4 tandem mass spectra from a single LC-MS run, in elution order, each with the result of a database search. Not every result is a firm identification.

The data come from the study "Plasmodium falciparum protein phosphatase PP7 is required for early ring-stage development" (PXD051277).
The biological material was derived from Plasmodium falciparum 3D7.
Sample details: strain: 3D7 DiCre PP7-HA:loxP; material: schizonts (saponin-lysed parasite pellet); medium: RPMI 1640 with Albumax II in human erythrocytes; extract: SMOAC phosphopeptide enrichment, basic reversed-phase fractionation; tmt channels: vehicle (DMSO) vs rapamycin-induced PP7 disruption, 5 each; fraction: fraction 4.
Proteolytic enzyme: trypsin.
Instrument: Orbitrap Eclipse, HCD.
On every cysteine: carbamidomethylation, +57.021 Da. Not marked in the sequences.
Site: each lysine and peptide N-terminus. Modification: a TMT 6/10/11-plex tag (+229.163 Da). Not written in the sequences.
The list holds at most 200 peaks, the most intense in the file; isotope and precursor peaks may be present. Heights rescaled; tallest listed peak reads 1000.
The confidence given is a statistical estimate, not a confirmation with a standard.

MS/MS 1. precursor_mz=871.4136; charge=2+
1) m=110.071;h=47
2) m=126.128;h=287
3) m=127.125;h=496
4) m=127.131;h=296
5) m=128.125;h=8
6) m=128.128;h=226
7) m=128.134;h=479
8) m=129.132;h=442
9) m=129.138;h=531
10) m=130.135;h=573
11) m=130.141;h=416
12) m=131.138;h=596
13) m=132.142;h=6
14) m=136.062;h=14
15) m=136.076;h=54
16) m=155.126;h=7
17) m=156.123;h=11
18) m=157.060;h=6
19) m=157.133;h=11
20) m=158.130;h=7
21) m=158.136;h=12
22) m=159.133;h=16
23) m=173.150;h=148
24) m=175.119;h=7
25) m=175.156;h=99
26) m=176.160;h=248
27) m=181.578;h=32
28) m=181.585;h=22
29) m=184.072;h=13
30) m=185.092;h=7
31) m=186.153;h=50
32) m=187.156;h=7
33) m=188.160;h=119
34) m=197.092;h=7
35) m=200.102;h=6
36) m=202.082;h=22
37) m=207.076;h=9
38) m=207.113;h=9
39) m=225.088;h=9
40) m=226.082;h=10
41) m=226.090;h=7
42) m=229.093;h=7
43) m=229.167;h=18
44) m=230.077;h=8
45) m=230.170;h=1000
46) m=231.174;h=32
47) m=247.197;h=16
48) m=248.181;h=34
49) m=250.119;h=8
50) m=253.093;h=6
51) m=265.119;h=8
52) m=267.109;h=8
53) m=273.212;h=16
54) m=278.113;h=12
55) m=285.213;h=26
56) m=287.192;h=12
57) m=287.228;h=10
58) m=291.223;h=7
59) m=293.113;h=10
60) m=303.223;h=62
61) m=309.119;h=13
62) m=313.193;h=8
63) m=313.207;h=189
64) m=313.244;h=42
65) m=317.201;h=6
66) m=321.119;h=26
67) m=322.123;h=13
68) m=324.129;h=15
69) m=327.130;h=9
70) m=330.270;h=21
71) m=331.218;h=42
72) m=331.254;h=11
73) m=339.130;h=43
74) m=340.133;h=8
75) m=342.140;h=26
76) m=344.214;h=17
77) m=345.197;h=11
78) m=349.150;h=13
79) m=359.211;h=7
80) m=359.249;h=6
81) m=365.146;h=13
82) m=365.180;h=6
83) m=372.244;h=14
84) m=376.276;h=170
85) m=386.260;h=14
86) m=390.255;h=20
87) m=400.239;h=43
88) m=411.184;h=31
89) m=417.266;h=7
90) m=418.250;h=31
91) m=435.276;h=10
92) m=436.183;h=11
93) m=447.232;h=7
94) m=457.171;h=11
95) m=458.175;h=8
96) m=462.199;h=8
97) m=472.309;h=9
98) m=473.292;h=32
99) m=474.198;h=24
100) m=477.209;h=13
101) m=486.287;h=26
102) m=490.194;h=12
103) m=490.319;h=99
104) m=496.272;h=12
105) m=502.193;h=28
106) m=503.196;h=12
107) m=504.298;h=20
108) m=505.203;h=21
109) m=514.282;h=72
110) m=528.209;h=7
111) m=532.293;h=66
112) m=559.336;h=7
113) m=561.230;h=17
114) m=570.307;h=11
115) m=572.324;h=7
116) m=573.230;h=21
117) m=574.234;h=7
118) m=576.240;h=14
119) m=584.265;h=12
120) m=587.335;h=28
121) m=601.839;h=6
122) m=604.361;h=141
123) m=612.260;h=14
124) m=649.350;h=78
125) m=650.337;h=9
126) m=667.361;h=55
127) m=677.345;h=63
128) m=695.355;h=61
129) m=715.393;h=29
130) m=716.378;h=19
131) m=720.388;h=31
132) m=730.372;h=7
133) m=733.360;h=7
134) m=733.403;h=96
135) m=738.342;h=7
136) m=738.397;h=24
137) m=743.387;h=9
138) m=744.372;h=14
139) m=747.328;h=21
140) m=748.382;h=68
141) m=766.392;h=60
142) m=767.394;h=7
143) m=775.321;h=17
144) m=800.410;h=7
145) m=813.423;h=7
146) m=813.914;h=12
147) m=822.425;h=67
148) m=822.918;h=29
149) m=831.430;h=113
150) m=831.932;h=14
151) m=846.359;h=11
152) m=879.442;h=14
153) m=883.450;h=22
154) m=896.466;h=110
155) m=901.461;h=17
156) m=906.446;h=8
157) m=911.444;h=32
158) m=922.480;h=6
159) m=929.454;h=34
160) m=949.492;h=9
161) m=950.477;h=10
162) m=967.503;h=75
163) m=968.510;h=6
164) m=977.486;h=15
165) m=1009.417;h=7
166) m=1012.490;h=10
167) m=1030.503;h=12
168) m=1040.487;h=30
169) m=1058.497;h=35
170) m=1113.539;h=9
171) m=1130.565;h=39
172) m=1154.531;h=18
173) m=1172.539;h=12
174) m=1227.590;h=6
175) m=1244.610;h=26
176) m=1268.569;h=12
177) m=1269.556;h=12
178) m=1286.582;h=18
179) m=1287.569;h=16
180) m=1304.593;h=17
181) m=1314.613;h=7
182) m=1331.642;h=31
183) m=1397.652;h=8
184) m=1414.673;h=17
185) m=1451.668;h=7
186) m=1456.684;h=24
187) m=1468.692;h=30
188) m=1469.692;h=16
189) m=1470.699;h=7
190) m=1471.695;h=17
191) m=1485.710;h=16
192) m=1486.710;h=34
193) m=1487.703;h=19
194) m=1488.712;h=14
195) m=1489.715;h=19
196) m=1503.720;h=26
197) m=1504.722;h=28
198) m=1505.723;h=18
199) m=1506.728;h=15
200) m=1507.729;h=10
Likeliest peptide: T[Phospho]SNYAYENNK
Conf.: probable
Alternatives: TS[Phospho]NYAYENNK, outside chance
Positional isomers that this scan does not fully resolve.
Bond coverage: 9 of 9 | Residues the ladder does not order: none
Assignments for the first candidate:
126.128 reporter ion
127.125 reporter ion
127.131 reporter ion
128.125 reporter ion
128.128 reporter ion
128.134 reporter ion
129.132 reporter ion
129.138 reporter ion
130.135 reporter ion
130.141 reporter ion
131.138 reporter ion
132.142 reporter ion 13C
136.076 Y immonium
230.170 whole tag
231.174 whole tag 13C
349.150 int(NYA)
359.249 y1-NH3+
365.146 int(SNY)
376.276 y1+
400.239 b2-H3PO4+
411.184 b1+
436.183 int(SNYA)
472.309 y2-H2O+
473.292 y2-NH3+
490.319 y2+
514.282 b3-H3PO4+
584.265 a3+
587.335 y3-NH3+
604.361 y3+
612.260 b3+
677.345 b4-H3PO4+
715.393 y4-H2O+
716.378 y4-NH3+
733.403 y4+
747.328 a4+
748.382 b5-H3PO4+
775.321 b4+
822.425 precursor-H3PO4++
846.359 b5+
879.442 y5-NH3+
896.466 y5+
911.444 b6-H3PO4+
949.492 y6-H2O+
950.477 y6-NH3+
967.503 y6+
968.510 y6+ 13C
1009.417 b6+
1040.487 b7-H3PO4+
1113.539 y7-NH3+
1130.565 y7+
1154.531 b8-H3PO4+
1227.590 y8-NH3+
1244.610 y8+
1268.569 b9-H3PO4+
1314.613 y9-NH3+
1331.642 y9+

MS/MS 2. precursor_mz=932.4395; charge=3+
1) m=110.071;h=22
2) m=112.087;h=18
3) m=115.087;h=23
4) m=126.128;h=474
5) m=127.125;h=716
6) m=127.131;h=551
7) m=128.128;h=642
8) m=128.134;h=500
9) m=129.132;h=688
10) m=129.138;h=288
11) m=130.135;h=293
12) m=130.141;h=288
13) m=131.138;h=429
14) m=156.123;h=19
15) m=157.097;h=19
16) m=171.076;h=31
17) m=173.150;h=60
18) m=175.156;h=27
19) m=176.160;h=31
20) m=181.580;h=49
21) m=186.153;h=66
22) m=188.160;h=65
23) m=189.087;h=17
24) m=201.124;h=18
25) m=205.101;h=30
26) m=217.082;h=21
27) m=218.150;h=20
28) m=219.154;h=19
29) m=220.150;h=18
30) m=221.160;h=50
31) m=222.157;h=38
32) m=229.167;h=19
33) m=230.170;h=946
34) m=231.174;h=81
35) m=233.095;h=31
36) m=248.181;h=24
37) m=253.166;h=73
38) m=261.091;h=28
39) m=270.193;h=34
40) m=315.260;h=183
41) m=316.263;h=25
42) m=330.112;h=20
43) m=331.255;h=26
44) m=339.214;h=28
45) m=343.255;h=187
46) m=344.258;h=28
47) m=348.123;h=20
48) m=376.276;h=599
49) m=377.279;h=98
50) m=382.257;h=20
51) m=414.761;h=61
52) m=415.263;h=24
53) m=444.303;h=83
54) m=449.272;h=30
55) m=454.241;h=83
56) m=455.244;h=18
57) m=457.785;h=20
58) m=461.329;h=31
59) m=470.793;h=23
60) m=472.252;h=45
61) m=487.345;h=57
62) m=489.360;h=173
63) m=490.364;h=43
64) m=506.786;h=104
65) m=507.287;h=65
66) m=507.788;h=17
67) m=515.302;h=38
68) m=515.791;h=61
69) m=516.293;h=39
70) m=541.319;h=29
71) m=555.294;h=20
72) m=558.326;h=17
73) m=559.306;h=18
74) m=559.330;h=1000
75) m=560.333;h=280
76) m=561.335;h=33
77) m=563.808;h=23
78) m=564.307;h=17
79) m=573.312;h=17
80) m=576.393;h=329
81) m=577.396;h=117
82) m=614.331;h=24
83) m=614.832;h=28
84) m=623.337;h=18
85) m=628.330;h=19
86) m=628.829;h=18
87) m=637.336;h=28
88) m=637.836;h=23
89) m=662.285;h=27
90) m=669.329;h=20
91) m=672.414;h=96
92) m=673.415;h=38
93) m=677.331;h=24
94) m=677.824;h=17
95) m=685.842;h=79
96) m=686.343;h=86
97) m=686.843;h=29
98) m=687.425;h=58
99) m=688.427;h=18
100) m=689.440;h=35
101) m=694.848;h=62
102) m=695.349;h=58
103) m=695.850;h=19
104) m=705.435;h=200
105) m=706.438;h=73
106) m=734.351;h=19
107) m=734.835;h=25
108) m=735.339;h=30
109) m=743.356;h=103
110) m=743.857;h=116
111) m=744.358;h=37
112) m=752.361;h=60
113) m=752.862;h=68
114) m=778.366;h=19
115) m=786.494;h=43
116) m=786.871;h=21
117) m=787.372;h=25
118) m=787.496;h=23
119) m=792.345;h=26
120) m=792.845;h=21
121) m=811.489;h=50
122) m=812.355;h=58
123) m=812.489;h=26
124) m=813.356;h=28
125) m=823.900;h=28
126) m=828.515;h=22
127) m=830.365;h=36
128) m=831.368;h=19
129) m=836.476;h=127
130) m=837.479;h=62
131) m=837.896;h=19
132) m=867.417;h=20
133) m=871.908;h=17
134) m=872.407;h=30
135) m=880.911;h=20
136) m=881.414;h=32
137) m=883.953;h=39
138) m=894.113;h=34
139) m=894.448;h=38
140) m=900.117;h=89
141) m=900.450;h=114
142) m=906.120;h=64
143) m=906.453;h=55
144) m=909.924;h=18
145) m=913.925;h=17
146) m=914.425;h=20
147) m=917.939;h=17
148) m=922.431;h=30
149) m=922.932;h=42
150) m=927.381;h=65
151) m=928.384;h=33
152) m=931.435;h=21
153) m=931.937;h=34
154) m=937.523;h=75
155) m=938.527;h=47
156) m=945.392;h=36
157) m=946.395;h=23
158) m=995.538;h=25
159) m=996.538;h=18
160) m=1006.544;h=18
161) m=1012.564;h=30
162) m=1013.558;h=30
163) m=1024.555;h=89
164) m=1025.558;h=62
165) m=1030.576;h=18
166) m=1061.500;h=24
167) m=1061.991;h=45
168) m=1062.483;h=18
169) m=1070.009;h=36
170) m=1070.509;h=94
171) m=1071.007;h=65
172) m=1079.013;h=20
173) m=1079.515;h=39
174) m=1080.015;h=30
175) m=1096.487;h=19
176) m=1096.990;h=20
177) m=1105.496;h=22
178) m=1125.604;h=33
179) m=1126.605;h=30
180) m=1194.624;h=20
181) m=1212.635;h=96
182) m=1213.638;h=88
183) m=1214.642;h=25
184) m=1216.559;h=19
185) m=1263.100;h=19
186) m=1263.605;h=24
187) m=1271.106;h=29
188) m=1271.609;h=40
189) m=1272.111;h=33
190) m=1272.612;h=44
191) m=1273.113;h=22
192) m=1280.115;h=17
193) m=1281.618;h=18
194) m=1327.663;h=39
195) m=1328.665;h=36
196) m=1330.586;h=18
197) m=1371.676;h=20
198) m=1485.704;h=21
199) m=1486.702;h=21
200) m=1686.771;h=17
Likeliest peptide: ITDIRS[Phospho]DNEDDSTSTMESIK
Conf.: secure
Alternatives: nothing close
Bond coverage: 15 of 19 | Residues the ladder does not order: S6-D10
Assignments:
112.087 R-NH3 immonium
126.128 reporter ion
127.125 reporter ion
127.131 reporter ion
128.128 reporter ion
128.134 reporter ion
129.132 reporter ion
129.138 reporter ion
130.135 reporter ion
130.141 reporter ion
131.138 reporter ion
171.076 int(ST-H2O)
189.087 int(ST)
201.124 int(SI)
205.101 int(TM-CO)
217.082 int(TD)
230.170 whole tag
231.174 whole tag 13C
233.095 int(TM)
261.091 int(ME)
270.193 int(IR)
315.260 a1+
316.263 a1+ 13C
330.112 int(MES-H2O)
343.255 b1+
344.258 b1+ 13C
348.123 int(MES)
376.276 y1+
377.279 y1+ 13C
414.761 b5++
415.263 b5++ 13C
444.303 b2+
449.272 b6-H3PO4++
489.360 y2+
490.364 y2+ 13C
506.786 b7-H3PO4++
507.287 b7-H3PO4++ 13C
507.788 b7-H3PO4++ 13C2
541.319 b3-H2O+
559.330 b3+
560.333 b3+ 13C
561.335 b3+ 13C2
563.808 b8-H3PO4++
564.307 b8-H3PO4++ 13C
576.393 y3+
577.396 y3+ 13C
628.330 b9-H3PO4++
628.829 b9-H3PO4++ 13C
672.414 b4+
673.415 b4+ 13C
685.842 b10-H3PO4++
686.343 b10-H3PO4++ 13C
686.843 b10-H3PO4++ 13C2
687.425 y4-H2O+
688.427 y4-H2O+ 13C
705.435 y4+
706.438 y4+ 13C
734.835 b10++
735.339 b10++ 13C
743.356 b11-H3PO4++
743.857 b11-H3PO4++ 13C
744.358 b11-H3PO4++ 13C2
786.871 b12-H3PO4++
787.372 b12-H3PO4++ 13C
792.345 b11++
792.845 b11++ 13C
811.489 b5-NH3+
812.489 b5-NH3+ 13C
828.515 b5+
836.476 y5+
837.479 y5+ 13C
880.911 b14-H3PO4++
881.414 b14-H3PO4++ 13C
937.523 y6+
938.527 y6+ 13C
1006.544 y7-H2O+
1012.564 b7-H3PO4+
1024.555 y7+
1025.558 y7+ 13C
1070.009 y17-H3PO4++
1125.604 y8+
1126.605 y8+ 13C
1194.624 y9-H2O+
1212.635 y9+
1213.638 y9+ 13C
1214.642 y9+ 13C2
1327.663 y10+
1328.665 y10+ 13C
1485.704 b11-H3PO4+
1486.702 b11-H3PO4+ 13C

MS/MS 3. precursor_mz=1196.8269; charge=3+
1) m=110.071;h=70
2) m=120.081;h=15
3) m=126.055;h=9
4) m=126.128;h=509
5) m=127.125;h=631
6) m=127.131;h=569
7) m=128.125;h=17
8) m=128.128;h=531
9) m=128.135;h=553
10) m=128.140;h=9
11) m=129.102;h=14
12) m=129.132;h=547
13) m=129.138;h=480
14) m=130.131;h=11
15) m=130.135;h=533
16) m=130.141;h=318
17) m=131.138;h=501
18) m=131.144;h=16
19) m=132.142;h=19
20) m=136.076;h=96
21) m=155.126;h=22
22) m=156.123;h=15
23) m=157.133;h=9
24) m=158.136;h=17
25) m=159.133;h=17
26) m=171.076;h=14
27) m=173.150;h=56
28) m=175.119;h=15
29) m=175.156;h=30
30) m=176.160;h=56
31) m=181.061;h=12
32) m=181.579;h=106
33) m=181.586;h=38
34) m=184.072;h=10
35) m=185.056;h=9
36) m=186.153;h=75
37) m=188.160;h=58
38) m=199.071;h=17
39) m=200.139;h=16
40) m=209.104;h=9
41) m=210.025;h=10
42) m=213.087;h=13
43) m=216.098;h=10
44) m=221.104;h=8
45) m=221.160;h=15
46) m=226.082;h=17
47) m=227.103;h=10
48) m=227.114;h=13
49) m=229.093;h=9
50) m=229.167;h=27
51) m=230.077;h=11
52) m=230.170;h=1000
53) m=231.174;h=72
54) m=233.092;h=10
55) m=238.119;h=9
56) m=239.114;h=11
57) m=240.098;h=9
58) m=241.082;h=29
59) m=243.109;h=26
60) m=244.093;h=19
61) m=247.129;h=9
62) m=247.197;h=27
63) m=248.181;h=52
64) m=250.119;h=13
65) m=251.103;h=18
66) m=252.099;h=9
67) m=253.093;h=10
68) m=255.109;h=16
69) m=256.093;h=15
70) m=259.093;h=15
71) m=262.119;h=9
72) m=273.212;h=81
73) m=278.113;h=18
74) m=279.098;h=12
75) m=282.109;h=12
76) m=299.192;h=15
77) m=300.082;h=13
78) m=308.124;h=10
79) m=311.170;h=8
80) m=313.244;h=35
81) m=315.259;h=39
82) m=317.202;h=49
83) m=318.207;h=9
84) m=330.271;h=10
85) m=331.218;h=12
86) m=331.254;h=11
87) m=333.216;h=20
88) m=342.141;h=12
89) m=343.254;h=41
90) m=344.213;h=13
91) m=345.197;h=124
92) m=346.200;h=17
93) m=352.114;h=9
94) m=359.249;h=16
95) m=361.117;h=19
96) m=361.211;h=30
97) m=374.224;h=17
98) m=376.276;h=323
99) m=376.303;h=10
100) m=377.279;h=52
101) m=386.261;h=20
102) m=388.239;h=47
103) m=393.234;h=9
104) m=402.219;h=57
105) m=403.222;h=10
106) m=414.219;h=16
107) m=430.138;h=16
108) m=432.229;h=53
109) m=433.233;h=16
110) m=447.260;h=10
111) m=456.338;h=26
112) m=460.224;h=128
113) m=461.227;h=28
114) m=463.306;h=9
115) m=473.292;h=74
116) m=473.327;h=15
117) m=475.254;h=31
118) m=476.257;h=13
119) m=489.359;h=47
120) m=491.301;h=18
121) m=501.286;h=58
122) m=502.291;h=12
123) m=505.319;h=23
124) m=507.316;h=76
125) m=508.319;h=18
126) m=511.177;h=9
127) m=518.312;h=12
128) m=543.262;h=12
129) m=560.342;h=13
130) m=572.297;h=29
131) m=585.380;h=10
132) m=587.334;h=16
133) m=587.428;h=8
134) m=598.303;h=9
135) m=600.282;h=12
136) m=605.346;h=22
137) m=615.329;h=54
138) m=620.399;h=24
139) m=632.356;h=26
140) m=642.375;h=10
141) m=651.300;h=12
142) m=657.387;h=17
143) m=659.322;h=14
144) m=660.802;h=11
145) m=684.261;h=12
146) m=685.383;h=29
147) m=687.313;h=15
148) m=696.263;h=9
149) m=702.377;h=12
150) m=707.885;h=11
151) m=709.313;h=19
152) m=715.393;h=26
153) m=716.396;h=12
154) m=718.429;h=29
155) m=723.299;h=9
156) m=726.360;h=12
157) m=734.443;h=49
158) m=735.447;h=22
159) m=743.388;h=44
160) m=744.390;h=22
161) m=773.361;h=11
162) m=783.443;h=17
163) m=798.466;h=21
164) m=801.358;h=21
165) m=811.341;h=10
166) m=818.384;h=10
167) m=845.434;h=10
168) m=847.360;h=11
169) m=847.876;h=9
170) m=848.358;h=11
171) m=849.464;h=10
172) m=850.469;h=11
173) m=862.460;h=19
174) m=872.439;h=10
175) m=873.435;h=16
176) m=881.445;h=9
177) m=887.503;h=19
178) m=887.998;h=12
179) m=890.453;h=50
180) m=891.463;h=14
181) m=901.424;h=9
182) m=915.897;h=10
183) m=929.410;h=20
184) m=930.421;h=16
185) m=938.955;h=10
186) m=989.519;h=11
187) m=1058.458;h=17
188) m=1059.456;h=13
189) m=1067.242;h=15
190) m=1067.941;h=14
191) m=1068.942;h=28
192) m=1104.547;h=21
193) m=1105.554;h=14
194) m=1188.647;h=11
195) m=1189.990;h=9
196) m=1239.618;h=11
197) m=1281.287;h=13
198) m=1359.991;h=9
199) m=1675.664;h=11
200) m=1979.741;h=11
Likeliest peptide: DDM[Oxidation]GSNQESRDYNYYDENS[Phospho]MDNIMK
Conf.: outside chance
Alternatives: DDM[Oxidation]GSNQESRDY[Phospho]NYYDENSMDNIMK, outside chance; DDMGS[Phospho]NQESRDYNYYDENSM[Oxidation]DNIMK, outside chance; DDM[Oxidation]GSNQESRDYNYY[Phospho]DENSMDNIMK, outside chance
Positional isomers that this scan does not fully resolve.
Assignments for the first candidate:
126.128 reporter ion
127.125 reporter ion
127.131 reporter ion
128.125 reporter ion
128.128 reporter ion
128.135 reporter ion
128.140 reporter ion
129.132 reporter ion
129.138 reporter ion
130.131 reporter ion
130.135 reporter ion
130.141 reporter ion
131.138 reporter ion
131.144 reporter ion
132.142 reporter ion 13C
136.076 Y immonium
230.170 whole tag
231.174 whole tag 13C
317.202 a1+
318.207 a1+ 13C
345.197 b1+
346.200 b1+ 13C
359.249 y1-NH3+
361.117 int(MDN)
376.276 y1+
377.279 y1+ 13C
432.229 a2+
433.233 a2+ 13C
460.224 b2+
461.227 b2+ 13C
507.316 y2+
508.319 y2+ 13C
543.262 b3-CH4SO+
600.282 b4-CH4SO+
620.399 y3+
687.313 b5-CH4SO+
734.443 y4+
735.447 y4+ 13C
801.358 b6-CH4SO+
849.464 y5+
850.469 y5+ 13C
929.410 b7-CH4SO+
930.421 b7-CH4SO+ 13C
1058.458 b8-CH4SO+
1059.456 b8-CH4SO+ 13C

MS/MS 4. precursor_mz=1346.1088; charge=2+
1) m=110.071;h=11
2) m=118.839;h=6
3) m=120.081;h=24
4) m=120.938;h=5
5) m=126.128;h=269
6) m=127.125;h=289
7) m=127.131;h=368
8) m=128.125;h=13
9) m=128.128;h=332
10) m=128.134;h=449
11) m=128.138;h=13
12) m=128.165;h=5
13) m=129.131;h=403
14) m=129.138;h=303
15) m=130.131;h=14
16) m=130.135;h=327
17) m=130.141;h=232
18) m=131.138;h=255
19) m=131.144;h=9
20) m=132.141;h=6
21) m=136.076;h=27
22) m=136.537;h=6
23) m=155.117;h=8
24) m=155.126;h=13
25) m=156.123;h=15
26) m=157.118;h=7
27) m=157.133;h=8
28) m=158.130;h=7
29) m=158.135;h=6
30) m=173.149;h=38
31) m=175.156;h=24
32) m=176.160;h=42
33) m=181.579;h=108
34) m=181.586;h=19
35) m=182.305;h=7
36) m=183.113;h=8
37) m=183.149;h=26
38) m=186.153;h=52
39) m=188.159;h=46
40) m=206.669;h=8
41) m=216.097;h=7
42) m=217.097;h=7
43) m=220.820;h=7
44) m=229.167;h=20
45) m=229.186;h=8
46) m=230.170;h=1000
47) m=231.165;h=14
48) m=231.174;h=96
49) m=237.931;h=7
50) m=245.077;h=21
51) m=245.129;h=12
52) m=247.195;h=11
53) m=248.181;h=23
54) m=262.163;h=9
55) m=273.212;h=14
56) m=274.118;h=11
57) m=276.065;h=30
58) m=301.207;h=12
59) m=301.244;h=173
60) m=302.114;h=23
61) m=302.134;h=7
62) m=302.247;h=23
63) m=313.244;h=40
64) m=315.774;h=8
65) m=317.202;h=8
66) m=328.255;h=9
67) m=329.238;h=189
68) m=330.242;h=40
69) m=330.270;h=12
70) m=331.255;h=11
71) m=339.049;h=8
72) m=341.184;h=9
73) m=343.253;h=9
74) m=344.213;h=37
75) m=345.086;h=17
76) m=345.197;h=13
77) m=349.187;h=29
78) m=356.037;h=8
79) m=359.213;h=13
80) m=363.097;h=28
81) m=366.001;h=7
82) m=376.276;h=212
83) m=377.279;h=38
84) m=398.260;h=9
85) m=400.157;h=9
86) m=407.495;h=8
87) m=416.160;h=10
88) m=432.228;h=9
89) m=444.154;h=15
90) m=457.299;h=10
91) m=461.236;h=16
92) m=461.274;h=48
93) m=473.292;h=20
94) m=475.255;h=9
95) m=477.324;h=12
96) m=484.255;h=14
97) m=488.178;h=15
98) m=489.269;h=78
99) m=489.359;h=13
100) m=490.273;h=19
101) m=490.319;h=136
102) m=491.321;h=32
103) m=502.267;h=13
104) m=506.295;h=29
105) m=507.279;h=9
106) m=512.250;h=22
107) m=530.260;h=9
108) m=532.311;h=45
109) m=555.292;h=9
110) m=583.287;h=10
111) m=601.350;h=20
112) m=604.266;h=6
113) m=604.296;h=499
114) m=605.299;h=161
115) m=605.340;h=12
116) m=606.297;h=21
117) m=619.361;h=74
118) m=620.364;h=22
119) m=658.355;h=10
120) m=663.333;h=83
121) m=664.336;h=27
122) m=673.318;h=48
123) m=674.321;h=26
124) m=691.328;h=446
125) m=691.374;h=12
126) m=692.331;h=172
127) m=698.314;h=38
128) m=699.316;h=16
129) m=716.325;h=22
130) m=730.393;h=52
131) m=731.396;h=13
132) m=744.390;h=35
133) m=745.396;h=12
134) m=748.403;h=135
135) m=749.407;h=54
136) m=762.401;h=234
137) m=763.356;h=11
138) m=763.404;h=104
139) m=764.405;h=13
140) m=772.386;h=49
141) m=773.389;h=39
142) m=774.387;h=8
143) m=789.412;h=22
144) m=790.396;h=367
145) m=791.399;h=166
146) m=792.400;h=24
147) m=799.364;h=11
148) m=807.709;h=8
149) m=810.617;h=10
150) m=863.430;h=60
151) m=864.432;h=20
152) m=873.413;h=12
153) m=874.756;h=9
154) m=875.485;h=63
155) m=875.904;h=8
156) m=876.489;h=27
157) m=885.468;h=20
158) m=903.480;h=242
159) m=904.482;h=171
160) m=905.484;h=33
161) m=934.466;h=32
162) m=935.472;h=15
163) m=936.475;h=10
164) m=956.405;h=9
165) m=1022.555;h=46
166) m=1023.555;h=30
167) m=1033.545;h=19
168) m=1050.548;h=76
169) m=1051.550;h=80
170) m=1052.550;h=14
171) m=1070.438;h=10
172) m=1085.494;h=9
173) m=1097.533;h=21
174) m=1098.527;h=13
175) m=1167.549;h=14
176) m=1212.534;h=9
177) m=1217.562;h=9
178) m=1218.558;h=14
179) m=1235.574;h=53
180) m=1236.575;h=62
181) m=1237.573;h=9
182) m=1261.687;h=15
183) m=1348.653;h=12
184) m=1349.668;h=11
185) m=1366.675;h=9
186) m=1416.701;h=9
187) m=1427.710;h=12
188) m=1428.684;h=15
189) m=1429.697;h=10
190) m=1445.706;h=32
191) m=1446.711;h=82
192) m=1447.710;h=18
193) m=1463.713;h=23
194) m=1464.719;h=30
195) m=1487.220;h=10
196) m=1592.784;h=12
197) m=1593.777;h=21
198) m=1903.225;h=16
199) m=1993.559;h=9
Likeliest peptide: VCDSVLFPIS[Phospho]S[Phospho]YADEENK
Conf.: probable
Alternatives: nothing close
Bond coverage: 14 of 17 | Residues the ladder does not order: P8-S11
Assignments:
120.081 F immonium
126.128 reporter ion
127.125 reporter ion
127.131 reporter ion
128.125 reporter ion
128.128 reporter ion
128.134 reporter ion
128.138 reporter ion
129.131 reporter ion
129.138 reporter ion
130.131 reporter ion
130.135 reporter ion
130.141 reporter ion
131.138 reporter ion
131.144 reporter ion
132.141 reporter ion 13C
136.076 Y immonium
230.170 whole tag
231.174 whole tag 13C
245.077 int(DE)
245.129 int(FP)
276.065 int(CD)
301.244 a1+
302.134 int(DSV)
302.247 a1+ 13C
329.238 b1+
330.242 b1+ 13C
345.086 int(CDS-H2O)
363.097 int(CDS)
376.276 y1+
377.279 y1+ 13C
461.274 a2+
473.292 y2-NH3+
489.269 b2+
490.273 b2+ 13C
490.319 y2+
491.321 y2+ 13C
601.350 y3-H2O+
604.296 b3+
605.299 b3+ 13C
606.297 b3+ 13C2
619.361 y3+
620.364 y3+ 13C
663.333 a4+
664.336 a4+ 13C
673.318 b4-H2O+
674.321 b4-H2O+ 13C
691.328 b4+
692.331 b4+ 13C
730.393 y4-H2O+
731.396 y4-H2O+ 13C
748.403 y4+
749.407 y4+ 13C
762.401 a5+
763.404 a5+ 13C
764.405 a5+ 13C2
772.386 b5-H2O+
773.389 b5-H2O+ 13C
774.387 b5-H2O+ 13C2
790.396 b5+
791.399 b5+ 13C
792.400 b5+ 13C2
863.430 y5+
864.432 y5+ 13C
875.485 a6+
876.489 a6+ 13C
885.468 b6-H2O+
903.480 b6+
904.482 b6+ 13C
905.484 b6+ 13C2
934.466 y6+
935.472 y6+ 13C
936.475 y6+ 13C2
1022.555 a7+
1023.555 a7+ 13C
1050.548 b7+
1051.550 b7+ 13C
1052.550 b7+ 13C2
1097.533 y7+
1098.527 y7+ 13C